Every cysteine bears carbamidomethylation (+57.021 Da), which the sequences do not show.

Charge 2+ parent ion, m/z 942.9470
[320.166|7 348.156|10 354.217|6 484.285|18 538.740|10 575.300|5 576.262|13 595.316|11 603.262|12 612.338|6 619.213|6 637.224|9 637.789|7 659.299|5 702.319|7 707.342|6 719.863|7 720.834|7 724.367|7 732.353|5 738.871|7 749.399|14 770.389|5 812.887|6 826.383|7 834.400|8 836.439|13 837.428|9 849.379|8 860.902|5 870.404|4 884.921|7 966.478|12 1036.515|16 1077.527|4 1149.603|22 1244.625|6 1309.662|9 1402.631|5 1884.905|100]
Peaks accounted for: [(484.285, "y4"), (612.338, "y5 +Q"), (749.399, "y6 +H"), (836.439, "y7 +S"), (1036.515, "y9 +AE"), (1149.603, "y10 +L"), (575.300, "y10²⁺"), (348.156, "b3 +FAE"), (576.262, "b5 +VE"), (849.379, "b7 +CL"), (826.383, "b14²⁺"), (595.316, "y5-NH3"), (860.902, "b15-H2O²⁺"), (320.166, "a3")]
Ranked matches:
1. FAEVECLAESHQHLSK (prob. 0.99)
Explained intensity: 36% | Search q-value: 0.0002 | Protein: Chromodomain-helicase-DNA-binding protein 4 (CHD4, Q14839) | Stretches of unproven order: F1-E3, V4-E5, A8-E9, H13-L14, S15-K16

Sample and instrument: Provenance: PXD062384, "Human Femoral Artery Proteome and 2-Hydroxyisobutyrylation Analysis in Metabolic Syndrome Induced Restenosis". Sample: Homo sapiens. Tissue ground in liquid nitrogen, lysed in Triton X-100 buffer with protease inhibitors, acetone precipitated, trypsin digested, reduced and alkylated, desalted on Strata X SPE; Khib peptide enrichment for the modification analysis; timsTOF Pro LC-MS/MS. The digest was prepared with trypsin. The instrument was timsTOF Pro. Where isotope peaks gave a fragment's charge, it was converted to its singly charged m/z.